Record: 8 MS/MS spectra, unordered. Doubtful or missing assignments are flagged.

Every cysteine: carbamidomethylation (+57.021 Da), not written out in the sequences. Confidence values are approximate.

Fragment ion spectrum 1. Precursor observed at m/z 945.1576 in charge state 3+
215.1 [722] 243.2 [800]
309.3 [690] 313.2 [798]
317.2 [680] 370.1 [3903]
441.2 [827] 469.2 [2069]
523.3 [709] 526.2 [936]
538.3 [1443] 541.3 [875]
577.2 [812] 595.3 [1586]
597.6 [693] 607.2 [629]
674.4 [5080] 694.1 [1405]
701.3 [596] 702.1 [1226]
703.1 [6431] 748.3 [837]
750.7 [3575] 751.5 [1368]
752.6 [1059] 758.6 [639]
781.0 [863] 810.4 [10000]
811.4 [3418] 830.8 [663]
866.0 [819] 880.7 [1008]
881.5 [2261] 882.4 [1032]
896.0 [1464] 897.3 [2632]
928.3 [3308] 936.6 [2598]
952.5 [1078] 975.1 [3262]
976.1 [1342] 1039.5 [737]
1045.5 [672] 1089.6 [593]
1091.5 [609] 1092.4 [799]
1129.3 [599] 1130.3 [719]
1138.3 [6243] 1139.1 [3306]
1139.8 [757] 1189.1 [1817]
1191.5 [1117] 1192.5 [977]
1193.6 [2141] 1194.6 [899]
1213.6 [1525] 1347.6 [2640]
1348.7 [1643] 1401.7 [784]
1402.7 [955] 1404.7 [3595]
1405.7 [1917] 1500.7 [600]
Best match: LENTTPTQPLTPLHVVTQN(deam)GAEASSVK (confidence 70%); alternatively LENTTPTQPLTPLHVVTQ(deam)NGAEASSVK (confidence 5%)
Explained peaks for the leading candidate: 215.1 a2+, 243.2 b2+, 441.2 b4-NH3+, 541.3 b5-H2O+, 748.3 y8+, 810.4 y16-H2O++, 975.1 y19++, 1039.5 y20++, 1089.6 y21++, 1092.4 y11+, 1129.3 y22-H2O++, 1138.3 y22++, 1189.1 y23++, 1191.5 y12+, 1192.5 y12+ iso1

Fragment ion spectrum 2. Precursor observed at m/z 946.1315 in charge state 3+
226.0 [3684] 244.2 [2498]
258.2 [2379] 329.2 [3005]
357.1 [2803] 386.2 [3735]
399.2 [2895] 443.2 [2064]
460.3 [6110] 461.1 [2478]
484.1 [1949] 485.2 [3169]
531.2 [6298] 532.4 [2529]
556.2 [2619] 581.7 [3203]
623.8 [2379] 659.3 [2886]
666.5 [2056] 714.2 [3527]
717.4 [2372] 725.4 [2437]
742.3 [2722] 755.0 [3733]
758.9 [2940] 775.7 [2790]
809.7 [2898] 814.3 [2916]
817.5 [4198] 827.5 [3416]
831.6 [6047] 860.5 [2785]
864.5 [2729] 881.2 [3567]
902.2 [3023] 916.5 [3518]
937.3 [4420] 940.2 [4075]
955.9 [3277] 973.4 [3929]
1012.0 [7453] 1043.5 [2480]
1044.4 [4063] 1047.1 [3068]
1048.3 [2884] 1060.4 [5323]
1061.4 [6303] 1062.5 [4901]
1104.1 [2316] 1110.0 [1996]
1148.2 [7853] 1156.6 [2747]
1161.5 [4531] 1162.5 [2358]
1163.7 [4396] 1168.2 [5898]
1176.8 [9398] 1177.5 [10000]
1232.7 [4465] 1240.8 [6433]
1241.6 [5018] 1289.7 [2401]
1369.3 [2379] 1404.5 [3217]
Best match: VSGLQGSDALNIQQNQTSGGSLQAGQQK, carrying a sodium ion in place of a proton (+21.982 Da) at an undetermined site (confidence 90%)
Protein: Transcription factor Sp1 (SP1, P08047) | Taxon: Homo sapiens
Explained peaks: 226.0 b3-H2O+, 244.2 b3+, 357.1 b4+, 443.2 y4-NH3+, 460.3 y4+, 461.1 y4+ iso1, 485.2 b5+, 531.2 y5+, 659.3 y6+, 717.4 b14++, 916.5 y9+, 940.2 p-H2O+++, 973.4 y10+, 1043.5 y11-NH3+, 1060.4 y11+, 1148.2 y22++, 1161.5 y12+, 1162.5 y12+ iso1, 1176.8 y23++, 1177.5 b12+, 1240.8 y24++, 1289.7 y13+, 1369.3 y27++

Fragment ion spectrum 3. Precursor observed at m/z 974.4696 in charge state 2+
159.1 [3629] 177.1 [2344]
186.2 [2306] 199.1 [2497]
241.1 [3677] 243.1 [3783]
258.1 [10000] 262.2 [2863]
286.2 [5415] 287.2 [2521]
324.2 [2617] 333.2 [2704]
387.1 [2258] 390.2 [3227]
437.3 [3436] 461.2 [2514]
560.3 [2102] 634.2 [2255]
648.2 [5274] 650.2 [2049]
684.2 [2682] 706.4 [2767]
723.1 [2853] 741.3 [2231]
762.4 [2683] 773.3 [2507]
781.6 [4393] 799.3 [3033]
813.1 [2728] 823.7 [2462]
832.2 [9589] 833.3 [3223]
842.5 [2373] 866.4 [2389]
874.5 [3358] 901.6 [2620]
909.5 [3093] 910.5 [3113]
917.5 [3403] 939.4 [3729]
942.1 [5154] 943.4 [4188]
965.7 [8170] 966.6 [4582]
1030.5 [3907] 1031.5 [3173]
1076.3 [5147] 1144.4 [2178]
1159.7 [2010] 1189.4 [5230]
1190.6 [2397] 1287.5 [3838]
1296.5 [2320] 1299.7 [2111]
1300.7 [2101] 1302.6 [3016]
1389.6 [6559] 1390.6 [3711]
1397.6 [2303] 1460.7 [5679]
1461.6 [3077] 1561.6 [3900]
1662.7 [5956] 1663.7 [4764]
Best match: WVTTASLLDYDTVAGADK, carrying a sodium ion in place of a proton (+21.982 Da) at an undetermined site (confidence 90%)
Protein: Splicing factor 3B subunit 3 (SF3B3, Q15393) | Taxon: Homo sapiens
Explained peaks: 258.1 a2+, 262.2 y2+, 286.2 b2+, 333.2 y3+, 387.1 b3+, 390.2 y4+, 461.2 y5+, 560.3 y6+, 741.3 b7-H2O+, 781.6 y15++, 832.2 y16++, 939.4 y9+, 965.7 p-H2O++, 1076.3 y10+, 1189.4 y11+, 1190.6 y11+ iso1, 1287.5 b11+, 1302.6 y12+, 1389.6 y13+, 1390.6 y13+ iso1, 1460.7 y14+, 1461.6 y14+ iso1, 1561.6 y15+, 1662.7 y16+, 1663.7 y16+ iso1

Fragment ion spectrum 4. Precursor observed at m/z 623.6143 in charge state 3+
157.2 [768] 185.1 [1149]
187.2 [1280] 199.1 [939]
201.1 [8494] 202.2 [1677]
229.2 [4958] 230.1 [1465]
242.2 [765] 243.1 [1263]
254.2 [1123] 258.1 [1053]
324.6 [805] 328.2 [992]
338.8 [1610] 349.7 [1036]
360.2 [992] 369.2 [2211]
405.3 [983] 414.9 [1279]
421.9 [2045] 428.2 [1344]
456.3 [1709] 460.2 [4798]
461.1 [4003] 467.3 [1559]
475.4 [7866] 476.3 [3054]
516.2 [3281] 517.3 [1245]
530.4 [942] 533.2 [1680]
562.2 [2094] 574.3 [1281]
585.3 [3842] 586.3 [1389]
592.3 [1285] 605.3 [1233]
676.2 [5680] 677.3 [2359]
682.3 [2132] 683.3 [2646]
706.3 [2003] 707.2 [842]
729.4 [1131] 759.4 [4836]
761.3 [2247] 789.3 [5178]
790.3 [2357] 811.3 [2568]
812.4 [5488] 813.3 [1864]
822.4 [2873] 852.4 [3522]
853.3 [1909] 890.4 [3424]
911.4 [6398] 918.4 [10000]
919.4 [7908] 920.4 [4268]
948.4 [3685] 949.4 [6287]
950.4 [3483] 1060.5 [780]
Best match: NSSGGGESRSSSRGGGGESR isolated at M+1 (confidence 35%)
Explained peaks: 157.2 y1-H2O+, 185.1 b2-NH3+, 328.2 b4-H2O+, 460.2 b6+ or b10++, 475.4 y10++, 562.2 y6+, 585.3 y19+++, 676.2 b8+, 677.3 b8+ iso1, 682.3 b15++, 949.4 y10+, 950.4 y10+ iso1

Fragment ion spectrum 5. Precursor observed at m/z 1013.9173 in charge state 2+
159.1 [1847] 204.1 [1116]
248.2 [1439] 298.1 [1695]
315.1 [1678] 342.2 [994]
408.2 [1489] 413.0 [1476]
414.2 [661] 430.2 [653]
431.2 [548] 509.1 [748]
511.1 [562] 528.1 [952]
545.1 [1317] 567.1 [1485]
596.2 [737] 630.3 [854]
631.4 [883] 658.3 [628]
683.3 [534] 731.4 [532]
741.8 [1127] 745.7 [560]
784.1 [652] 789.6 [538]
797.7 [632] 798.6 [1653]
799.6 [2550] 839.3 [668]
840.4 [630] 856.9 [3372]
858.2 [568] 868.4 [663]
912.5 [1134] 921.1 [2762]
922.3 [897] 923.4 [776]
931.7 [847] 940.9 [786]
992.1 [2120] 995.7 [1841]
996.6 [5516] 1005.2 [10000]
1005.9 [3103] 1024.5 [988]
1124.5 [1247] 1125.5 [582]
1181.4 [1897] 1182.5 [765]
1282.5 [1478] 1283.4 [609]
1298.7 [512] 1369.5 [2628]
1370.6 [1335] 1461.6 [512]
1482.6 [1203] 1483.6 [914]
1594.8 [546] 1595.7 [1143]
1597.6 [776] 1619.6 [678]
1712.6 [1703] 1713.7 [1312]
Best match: unassigned

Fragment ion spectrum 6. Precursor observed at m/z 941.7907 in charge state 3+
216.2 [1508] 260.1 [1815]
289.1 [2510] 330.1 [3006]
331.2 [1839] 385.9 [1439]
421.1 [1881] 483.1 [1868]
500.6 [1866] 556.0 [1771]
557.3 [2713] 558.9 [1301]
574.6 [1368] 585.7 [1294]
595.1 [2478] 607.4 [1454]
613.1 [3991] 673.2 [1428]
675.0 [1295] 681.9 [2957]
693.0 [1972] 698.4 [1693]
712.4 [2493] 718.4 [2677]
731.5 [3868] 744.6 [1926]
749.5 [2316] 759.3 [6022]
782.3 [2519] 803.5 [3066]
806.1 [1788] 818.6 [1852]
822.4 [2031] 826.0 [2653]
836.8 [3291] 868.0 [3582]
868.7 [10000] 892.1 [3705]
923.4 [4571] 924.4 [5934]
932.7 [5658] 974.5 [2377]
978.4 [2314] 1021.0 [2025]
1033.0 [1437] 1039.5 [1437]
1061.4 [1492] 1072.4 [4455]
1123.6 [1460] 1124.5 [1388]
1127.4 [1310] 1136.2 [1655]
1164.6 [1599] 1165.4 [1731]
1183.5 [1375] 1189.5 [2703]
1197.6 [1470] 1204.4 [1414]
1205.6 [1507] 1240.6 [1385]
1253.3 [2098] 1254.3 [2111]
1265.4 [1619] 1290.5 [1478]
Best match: YGPPHETDGHGLAEATQSSKPGSVMLR isolated at M+1 (confidence 99%)
Formula: C120H188N36O41S | Bond coverage: 12 of 26 | Protein: Transcription factor 20 (TCF20, Q9UGU0) | Taxon: Homo sapiens
Explained peaks: 574.6 b11++, 731.5 b14++, 759.3 y7+, 782.3 b7+, 803.5 y23+++, 868.0 y25+++, 974.5 y9+, 1021.0 y20++, 1061.4 y10+, 1136.2 y22++, 1189.5 y11+, 1204.4 y23++, 1253.3 y24++, 1290.5 y12+

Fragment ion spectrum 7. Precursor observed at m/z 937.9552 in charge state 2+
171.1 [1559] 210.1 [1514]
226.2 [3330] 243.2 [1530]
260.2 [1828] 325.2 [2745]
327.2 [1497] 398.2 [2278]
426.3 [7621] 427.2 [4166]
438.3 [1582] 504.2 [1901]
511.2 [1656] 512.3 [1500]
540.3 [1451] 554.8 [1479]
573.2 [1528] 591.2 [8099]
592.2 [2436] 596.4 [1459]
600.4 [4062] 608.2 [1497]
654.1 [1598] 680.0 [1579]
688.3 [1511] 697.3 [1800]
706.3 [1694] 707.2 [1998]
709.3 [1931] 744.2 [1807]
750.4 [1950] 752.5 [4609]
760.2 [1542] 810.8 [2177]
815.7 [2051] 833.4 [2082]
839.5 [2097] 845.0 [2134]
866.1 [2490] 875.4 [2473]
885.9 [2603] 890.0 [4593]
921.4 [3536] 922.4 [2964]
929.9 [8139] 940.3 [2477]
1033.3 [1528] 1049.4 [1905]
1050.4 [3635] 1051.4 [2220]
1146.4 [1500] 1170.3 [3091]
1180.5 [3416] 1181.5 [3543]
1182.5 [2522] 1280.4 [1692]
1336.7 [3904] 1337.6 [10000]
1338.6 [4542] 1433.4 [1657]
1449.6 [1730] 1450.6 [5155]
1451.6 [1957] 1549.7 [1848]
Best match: TPQVIGVMQSQN(deam)SSAGNR (confidence 95%)
Formula: C75H127N25O29S | Bond coverage: 10 of 17 | Protein: Cleavage and polyadenylation specificity factor subunit 4 (CPSF4, O95639) | Taxon: Homo sapiens
Explained peaks: 171.1 a2+, 327.2 b3+, 398.2 a4+, 426.3 b4+, 504.2 y5+, 511.2 a5+, 573.2 y6-H2O+, 591.2 y6+, 592.2 y6+ iso1, 596.4 b6+, 688.3 y7-H2O+, 706.3 y7+, 921.4 y9+, 929.9 p-NH3++, 1049.4 y10+, 1180.5 y11+, 1336.7 y13+, 1449.6 y14+

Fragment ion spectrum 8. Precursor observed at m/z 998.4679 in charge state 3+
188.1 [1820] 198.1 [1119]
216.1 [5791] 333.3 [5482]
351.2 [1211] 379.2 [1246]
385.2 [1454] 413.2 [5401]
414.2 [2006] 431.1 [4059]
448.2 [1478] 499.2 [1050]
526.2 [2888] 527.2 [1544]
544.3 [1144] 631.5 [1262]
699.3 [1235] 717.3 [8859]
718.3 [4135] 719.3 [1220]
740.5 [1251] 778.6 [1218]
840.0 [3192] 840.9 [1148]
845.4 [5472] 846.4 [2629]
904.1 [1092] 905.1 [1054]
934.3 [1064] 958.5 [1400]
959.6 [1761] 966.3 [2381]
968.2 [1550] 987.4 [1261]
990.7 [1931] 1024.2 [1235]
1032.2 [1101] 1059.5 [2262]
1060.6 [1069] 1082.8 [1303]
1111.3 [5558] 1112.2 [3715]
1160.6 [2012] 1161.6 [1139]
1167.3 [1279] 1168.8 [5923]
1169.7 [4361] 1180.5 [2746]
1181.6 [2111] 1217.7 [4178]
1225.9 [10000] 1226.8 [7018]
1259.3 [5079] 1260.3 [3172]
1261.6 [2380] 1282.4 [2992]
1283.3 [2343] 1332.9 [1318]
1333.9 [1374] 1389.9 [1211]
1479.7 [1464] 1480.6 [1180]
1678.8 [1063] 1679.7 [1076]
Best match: NTNTINN(deam)GTQQQAQSMTTTIKPGDDWK (confidence 75%); alternatively NTNTINNGTQ(deam)QQAQSMTTTIKPGDDWK (confidence 5%); alternatively NTNTINNGTQQ(deam)QAQSMTTTIKPGDDWK (confidence 5%); alternatively NTNTINNGTQQQ(deam)AQSMTTTIKPGDDWK (confidence 5%)
Protein: Probable ATP-dependent RNA helicase DDX6 (DDX6, P26196) | Taxon: Homo sapiens
Explained peaks for the leading candidate: 188.1 a2+, 198.1 b2-H2O+, 216.1 b2+, 333.3 y2+, 413.2 b4-H2O+, 414.2 b4-H2O+ iso1, 431.1 b4+, 448.2 y3+, 526.2 b5-H2O+, 544.3 b5+, 631.5 y11++, 699.3 y6-H2O+, 717.3 y6+, 718.3 y6+ iso1, 740.5 y13++, 840.0 y15++, 845.4 y7+, 846.4 y7+ iso1, 904.1 y16++, 958.5 y8+, 968.2 y17++ or b18++, 1032.2 y18++, 1059.5 b10+ or y9+, 1082.8 y19++, 1111.3 y20++, 1160.6 y10+, 1161.6 y10+ iso1, 1168.8 y21++, 1225.9 y22++, 1261.6 y11+, 1282.4 y23++, 1332.9 y24++, 1389.9 y25++, 1479.7 y13+, 1480.6 y13+ iso1, 1678.8 y15+, 1679.7 y15+ iso1

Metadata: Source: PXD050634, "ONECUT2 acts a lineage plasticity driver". The sample analysed here came from Homo sapiens. Proteolytic enzyme: trypsin. Mass spectrometer used: Orbitrap Fusion Lumos. Fragment tolerance: 0.5 m/z.